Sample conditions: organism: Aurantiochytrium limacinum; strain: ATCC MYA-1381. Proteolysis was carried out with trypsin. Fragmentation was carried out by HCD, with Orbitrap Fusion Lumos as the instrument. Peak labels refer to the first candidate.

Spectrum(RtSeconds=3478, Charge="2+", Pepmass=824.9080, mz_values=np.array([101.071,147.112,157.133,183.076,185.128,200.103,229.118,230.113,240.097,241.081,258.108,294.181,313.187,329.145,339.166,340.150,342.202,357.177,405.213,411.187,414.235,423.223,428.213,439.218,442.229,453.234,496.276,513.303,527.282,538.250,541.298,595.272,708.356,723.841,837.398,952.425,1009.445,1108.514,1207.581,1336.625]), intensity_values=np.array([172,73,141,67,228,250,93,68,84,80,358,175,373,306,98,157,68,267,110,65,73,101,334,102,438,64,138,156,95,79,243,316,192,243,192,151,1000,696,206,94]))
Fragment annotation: 1108.514 y10, 442.229 b4, 313.187 b3, 258.108 int QE, 428.213 int AQEV, 595.272 y5, 329.145 int AQE, 357.177 int QEV, 200.103 int AQ, 541.298 b5, 723.841 y13-H2O++, 185.128 b2, 1207.581 y11, 708.356 y6, 294.181 y2, 101.071 Imm-Q, 513.303 a5, 157.133 a2, 405.213 y3-H2O, 423.223 y3, 339.166 int QEV-H2O, 1336.625 y12, 229.118 int EV, 240.097 int QE-H2O, 538.250 y4, 414.235 a4, 147.112 y1, 230.113 int QE-CO
Candidate peptides:
* IAQEVE[Methyl]GGE[Methyl]LGDEFK (85%)
Modified residues: methylation on E6 and methylation on E9
Formula: C72H113N17O27
Calculated mass: 1647.7992 Da
Mass error: +1.4 ppm
Intensity explained: 73%
Observed mass: 1647.801 Da
Order not fixed by the main ion series: I1-A2, E6-E9